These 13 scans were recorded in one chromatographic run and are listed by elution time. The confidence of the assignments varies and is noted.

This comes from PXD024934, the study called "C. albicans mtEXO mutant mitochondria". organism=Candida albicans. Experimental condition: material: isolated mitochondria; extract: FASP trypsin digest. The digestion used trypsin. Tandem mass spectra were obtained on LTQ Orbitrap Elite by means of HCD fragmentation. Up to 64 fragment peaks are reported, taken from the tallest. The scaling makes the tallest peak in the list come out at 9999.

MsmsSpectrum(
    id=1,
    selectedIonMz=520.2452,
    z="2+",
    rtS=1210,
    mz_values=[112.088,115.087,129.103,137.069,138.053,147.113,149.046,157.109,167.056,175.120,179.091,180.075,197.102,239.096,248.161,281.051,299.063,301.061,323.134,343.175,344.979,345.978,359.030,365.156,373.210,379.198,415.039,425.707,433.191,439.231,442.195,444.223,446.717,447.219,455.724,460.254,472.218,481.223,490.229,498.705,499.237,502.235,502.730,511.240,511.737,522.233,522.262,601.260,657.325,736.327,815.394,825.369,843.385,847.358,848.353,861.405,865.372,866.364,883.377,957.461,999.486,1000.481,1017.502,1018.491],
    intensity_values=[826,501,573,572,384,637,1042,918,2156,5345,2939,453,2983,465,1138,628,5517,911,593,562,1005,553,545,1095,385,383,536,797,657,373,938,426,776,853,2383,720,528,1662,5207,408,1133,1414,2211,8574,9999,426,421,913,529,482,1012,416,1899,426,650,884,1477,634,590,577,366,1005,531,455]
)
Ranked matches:
- EGREELER and a sodium ion in place of a proton (+21.982 Da), position not fixed by the fragments	90%
Peak identities: 175.120: y1+ | 439.231: y3+ | 455.724: y7++ | 343.175: b3+ | 472.218: b4+ | 601.260: b5+ | 865.372: b7+ | 433.191: b7++ | 157.109: y1-H2O+ | 446.717: y7-H2O++ | 847.358: b7-H2O+ | 848.353: b7-NH3+ | 444.223: a4+ | 511.240: precursor-H2O++ | 511.737: precursor-NH3++ | 112.088: immonium R-NH3 | 447.219: y7-H2O++ M+1

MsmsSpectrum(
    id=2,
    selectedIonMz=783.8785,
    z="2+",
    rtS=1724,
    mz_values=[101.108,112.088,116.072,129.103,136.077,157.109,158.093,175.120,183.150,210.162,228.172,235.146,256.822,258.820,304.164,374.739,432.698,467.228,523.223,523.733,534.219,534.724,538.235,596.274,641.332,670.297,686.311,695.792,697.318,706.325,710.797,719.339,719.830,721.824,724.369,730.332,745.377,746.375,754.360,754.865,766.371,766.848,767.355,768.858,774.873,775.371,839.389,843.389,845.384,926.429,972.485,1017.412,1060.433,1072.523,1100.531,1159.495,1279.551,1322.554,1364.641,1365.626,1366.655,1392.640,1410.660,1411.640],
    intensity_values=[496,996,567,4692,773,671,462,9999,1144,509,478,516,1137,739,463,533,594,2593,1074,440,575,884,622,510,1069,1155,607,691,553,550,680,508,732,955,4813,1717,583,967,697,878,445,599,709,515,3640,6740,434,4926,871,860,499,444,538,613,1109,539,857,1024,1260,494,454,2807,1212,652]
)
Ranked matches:
- KVYVESDKEYER and a sodium ion in place of a proton (+21.982 Da), position not fixed by the fragments	90%
Peak identities: 175.120: y1+ | 304.164: y2+ | 467.228: y3+ | 596.274: y4+ | 724.369: y5+ | 839.389: y6+ | 926.429: y7+ | 670.297: y10++ | 719.830: y11++ | 228.172: b2+ | 641.332: b5+ | 843.389: b7+ | 1100.531: b9+ | 1392.640: b11+ | 157.109: y1-H2O+ | 158.093: y1-NH3+ | 1060.433: y8-NH3+ | 1159.495: y9-NH3+ | 1322.554: y10-NH3+ | 210.162: b2-H2O+ | 101.108: a1+ | 1364.641: a11+ | 774.873: precursor-H2O++ | 775.371: precursor-NH3++ | 112.088: immonium R-NH3 | 136.077: immonium Y

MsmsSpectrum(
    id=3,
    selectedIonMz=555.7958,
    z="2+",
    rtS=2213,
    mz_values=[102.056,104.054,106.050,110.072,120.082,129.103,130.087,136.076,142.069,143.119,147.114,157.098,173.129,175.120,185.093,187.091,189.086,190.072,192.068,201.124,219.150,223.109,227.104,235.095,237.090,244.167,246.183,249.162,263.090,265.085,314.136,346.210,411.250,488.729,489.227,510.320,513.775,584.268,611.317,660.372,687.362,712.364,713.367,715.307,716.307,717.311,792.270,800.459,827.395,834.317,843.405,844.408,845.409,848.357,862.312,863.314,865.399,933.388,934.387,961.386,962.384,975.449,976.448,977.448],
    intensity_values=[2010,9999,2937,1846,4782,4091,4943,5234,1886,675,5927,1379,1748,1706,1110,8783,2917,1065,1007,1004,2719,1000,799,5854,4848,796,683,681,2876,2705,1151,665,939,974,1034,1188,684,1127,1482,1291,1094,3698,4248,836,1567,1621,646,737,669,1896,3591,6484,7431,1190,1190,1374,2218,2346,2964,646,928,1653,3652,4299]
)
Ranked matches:
- YSTVNSIGAAK	60%
Peak identities: 147.114: y1+ | 346.210: y4+ | 660.372: y7+ | 129.103: y1-H2O+ | 130.087: y1-NH3+ | 201.124: y2-NH3+ | 223.109: a2+ | 136.076: immonium Y

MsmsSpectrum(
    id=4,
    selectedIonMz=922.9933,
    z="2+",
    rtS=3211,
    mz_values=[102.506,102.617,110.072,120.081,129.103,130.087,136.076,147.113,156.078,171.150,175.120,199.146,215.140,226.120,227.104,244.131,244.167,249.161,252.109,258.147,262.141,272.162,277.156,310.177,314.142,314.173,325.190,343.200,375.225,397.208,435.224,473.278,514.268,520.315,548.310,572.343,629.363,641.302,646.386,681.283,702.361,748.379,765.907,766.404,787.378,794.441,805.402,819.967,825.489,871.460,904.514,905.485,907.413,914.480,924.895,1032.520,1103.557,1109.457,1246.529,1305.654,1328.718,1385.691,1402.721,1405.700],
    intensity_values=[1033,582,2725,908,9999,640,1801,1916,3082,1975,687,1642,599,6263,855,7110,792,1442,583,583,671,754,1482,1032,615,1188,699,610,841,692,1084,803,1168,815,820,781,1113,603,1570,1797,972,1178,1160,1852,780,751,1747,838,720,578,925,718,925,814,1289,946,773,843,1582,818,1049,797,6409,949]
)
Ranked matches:
- VVDKPTTANIGPHGFYK picked at isotope +1	99%
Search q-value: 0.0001
Peak identities: 147.113: y1+ | 310.177: y2+ | 514.268: y4+ | 748.379: y6+ | 805.402: y7+ | 1032.520: y9+ | 1103.557: y10+ | 1305.654: y12+ | 1402.721: y13+ | 765.907: y14++ | 199.146: b2+ | 314.173: b3+ | 129.103: y1-H2O+ | 130.087: y1-NH3+ | 1385.691: y13-NH3+ | 794.441: b8-H2O+ | 171.150: a2+ | 343.200: int(VDK) | 110.072: immonium H | 120.081: immonium F | 136.076: immonium Y | 766.404: y14++ M+1

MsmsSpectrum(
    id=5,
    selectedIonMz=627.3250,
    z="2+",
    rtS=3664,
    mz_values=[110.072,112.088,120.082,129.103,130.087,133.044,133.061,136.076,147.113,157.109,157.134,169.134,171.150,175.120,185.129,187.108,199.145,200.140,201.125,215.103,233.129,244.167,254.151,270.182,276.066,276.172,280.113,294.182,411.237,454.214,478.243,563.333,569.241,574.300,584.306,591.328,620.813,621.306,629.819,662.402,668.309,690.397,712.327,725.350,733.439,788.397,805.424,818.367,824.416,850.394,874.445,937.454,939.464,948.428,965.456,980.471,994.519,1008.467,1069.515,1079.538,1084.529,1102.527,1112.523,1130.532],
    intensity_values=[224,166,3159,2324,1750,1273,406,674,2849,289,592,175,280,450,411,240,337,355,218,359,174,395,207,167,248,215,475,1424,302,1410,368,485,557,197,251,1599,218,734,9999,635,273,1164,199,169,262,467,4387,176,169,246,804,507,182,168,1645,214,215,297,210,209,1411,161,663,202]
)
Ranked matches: unassigned

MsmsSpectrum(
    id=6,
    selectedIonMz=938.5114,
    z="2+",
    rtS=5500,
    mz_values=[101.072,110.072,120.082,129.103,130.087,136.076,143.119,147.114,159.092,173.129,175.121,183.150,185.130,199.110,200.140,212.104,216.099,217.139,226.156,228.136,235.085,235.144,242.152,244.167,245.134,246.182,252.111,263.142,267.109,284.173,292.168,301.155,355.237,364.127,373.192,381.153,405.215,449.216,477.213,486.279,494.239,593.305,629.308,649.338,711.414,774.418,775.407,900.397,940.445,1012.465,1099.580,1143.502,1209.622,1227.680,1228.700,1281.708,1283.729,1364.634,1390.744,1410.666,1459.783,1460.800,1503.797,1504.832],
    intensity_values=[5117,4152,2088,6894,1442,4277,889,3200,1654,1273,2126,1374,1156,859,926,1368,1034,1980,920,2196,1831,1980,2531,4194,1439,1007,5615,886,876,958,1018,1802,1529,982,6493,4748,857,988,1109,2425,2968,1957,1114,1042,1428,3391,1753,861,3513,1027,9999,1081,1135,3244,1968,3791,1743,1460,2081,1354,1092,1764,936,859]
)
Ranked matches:
- MLQLYKPLDGESVVQR	90%
Precursor error: +8.4 ppm; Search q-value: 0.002
Peak identities: 175.121: y1+ | 774.418: y7+ | 1099.580: y10+ | 1227.680: y11+ | 1390.744: y12+ | 245.134: b2+ | 373.192: b3+ | 486.279: b4+ | 649.338: b5+ | 217.139: a2+ | 355.237: int(LQL) | 405.215: int(QLY) | 101.072: immonium Q | 136.076: immonium Y

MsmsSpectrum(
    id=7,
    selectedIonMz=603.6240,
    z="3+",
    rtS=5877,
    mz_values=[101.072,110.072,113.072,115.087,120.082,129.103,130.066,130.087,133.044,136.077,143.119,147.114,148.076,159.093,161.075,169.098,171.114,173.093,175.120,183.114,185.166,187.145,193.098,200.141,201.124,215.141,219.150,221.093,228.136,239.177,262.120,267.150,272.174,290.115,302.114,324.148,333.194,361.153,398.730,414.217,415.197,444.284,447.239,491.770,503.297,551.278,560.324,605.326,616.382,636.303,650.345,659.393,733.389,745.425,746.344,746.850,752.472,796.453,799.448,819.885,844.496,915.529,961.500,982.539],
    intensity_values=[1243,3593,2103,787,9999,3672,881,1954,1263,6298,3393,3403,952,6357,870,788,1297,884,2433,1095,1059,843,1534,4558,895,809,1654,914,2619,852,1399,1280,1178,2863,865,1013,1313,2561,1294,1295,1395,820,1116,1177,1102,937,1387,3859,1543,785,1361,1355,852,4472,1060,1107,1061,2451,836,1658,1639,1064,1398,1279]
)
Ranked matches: not identified

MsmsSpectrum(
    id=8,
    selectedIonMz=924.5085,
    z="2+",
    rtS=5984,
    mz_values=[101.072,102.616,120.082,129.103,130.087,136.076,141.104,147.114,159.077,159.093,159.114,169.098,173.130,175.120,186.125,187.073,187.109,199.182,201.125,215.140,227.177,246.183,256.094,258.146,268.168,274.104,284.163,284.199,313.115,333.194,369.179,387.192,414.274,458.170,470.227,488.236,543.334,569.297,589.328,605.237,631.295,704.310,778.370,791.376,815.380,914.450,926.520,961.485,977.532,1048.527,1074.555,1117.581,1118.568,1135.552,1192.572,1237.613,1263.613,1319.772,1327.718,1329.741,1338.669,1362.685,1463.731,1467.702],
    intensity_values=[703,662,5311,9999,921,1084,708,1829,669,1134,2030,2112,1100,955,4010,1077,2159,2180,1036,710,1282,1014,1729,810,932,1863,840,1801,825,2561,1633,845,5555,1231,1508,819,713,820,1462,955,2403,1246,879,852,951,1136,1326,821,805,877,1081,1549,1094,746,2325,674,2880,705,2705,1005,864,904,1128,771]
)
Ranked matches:
- SVFGKPLPC[Carbamidomethyl]AEFVPAVK picked at isotope +2	90%
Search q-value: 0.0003
Peak identities: 147.114: y1+ | 246.183: y2+ | 414.274: y4+ | 1117.581: y10+ | 1327.718: y12+ | 187.109: b2+ | 129.103: y1-H2O+ | 130.087: y1-NH3+ | 169.098: b2-H2O+ | 159.114: a2+ | 268.168: int(VPA) | 333.194: int(FGK) | 704.310: int(PC[Carbamidomethyl]AEFV) | 120.082: immonium F

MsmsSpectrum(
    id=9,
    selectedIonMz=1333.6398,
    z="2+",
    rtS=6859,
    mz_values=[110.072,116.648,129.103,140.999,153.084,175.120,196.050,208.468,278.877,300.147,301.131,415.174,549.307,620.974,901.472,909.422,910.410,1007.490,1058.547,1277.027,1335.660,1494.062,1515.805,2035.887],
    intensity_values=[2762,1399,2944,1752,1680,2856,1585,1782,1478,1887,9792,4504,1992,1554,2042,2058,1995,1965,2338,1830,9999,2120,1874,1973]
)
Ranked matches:
- YHNPDIQFTVN[Deamidated]NITVESESELSK picked at isotope +1	55%
Peak identities: 1007.490: y9+ | 1335.660: y12+ | 301.131: b2+ | 415.174: b3+ | 129.103: y1-H2O+ | 110.072: immonium H

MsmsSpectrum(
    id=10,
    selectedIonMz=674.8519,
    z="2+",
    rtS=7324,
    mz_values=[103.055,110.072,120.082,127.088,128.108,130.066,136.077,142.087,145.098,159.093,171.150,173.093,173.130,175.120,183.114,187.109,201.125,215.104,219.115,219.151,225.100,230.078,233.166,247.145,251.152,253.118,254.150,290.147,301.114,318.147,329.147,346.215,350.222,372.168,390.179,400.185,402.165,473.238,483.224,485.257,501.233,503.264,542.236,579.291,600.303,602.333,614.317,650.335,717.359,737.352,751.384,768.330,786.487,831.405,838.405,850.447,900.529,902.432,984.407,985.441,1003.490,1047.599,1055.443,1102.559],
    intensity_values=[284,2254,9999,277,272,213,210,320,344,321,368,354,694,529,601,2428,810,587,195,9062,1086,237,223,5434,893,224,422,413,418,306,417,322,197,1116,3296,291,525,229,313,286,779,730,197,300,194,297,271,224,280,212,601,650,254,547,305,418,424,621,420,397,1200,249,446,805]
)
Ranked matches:
- FVVTANDVIHSF	99%
Precursor error: +5.1 ppm; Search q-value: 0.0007
Peak identities: 253.118: y2+ | 390.179: y3+ | 503.264: y4+ | 602.333: y5+ | 717.359: y6+ | 831.405: y7+ | 1003.490: y9+ | 1102.559: y10+ | 247.145: b2+ | 346.215: b3+ | 372.168: y3-H2O+ | 485.257: y4-H2O+ | 219.151: a2+ | 145.098: int(TA-CO) | 173.093: int(TA) | 173.130: int(VT-CO) | 183.114: int(VT-H2O) | 187.109: int(DV-CO) | 201.125: int(VT) | 215.104: int(DV) | 225.100: int(HS) | 230.078: int(ND) | 251.152: int(IH) | 301.114: int(AND) | 329.147: int(NDV) | 350.222: int(VIH) | 400.185: int(ANDV) | 402.165: int(TAND) | 110.072: immonium H | 120.082: immonium F

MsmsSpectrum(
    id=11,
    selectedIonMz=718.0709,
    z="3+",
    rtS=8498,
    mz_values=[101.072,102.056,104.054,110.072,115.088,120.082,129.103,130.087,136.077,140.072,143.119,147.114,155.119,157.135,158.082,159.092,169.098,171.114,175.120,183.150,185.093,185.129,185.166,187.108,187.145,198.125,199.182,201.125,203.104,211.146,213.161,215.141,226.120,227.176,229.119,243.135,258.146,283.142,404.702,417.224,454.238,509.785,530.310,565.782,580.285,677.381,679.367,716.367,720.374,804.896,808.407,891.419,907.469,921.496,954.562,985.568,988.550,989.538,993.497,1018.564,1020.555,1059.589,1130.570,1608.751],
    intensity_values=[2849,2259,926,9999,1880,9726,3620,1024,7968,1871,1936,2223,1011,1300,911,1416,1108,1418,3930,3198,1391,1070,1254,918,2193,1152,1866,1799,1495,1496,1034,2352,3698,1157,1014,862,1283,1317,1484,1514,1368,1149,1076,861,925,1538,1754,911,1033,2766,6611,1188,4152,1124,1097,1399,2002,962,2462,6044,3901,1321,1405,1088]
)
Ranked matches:
- LHGASNVEVLIPIFENSLAK picked at isotope +1	90%
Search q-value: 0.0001
Peak identities: 147.114: y1+ | 1018.564: y9+ | 509.785: y9++ | 580.285: b6+ | 808.407: b8+ | 404.702: b8++ | 907.469: b9+ | 454.238: b9++ | 1020.555: b10+ | 129.103: y1-H2O+ | 130.087: y1-NH3+ | 201.125: y2-NH3+ | 258.146: y5-NH3++ | 102.056: immonium E | 110.072: immonium H | 120.082: immonium F

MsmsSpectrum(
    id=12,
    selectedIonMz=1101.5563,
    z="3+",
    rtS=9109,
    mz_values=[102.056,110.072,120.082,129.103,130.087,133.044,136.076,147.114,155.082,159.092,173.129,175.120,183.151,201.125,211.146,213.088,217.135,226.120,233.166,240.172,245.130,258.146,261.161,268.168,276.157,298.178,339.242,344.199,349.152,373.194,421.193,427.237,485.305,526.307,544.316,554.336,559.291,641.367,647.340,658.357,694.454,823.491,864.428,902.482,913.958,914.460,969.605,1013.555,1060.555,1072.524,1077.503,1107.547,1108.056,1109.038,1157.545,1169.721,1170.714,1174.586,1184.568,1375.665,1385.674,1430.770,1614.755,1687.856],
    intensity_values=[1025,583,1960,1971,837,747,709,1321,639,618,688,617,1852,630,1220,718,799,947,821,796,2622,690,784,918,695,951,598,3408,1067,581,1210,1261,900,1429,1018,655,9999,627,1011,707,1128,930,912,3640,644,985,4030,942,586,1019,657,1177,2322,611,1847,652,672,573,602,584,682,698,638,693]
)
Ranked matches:
- LFC[Carbamidomethyl]ISGHVNEPC[Carbamidomethyl]TVEEEMSIPLKELLEK picked at isotope +1	90%
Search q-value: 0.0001
Peak identities: 147.114: y1+ | 276.157: y2+ | 969.605: y8+ | 485.305: y8++ | 1169.721: y10+ | 261.161: b2+ | 421.193: b3+ | 914.460: b8+ | 1157.545: b10+ | 1614.755: b14+ | 129.103: y1-H2O+ | 130.087: y1-NH3+ | 258.146: y2-H2O+ | 233.166: a2+ | 298.178: int(SIP) | 339.242: int(PLK) | 694.454: int(PLKELL) | 102.056: immonium E | 110.072: immonium H | 120.082: immonium F | 133.044: immonium C(cam)

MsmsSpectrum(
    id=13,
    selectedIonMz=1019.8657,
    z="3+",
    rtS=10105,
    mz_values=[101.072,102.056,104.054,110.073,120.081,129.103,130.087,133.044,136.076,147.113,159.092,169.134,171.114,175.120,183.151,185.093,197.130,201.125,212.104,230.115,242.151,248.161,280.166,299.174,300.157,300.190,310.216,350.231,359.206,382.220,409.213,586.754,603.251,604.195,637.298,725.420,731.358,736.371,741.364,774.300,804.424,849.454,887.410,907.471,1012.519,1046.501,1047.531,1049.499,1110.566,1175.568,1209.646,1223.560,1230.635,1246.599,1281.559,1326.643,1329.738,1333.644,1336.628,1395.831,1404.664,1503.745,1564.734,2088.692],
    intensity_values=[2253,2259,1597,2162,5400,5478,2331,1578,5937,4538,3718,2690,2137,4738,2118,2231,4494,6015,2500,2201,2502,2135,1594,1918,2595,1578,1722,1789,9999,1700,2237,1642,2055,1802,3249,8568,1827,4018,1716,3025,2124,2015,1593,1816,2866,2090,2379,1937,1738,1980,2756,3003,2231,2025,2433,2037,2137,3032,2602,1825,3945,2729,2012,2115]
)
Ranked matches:
- KPLSEAVPSLDANGIDLLDQMLVYDPSR picked at isotope +1	90%
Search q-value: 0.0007
Peak identities: 175.120: y1+ | 359.206: y3+ | 637.298: y5+ | 736.371: y6+ | 849.454: y7+ | 725.420: b7+ | 804.424: b16++ | 300.157: int(EAV) | 101.072: immonium Q | 102.056: immonium E | 104.054: immonium M | 136.076: immonium Y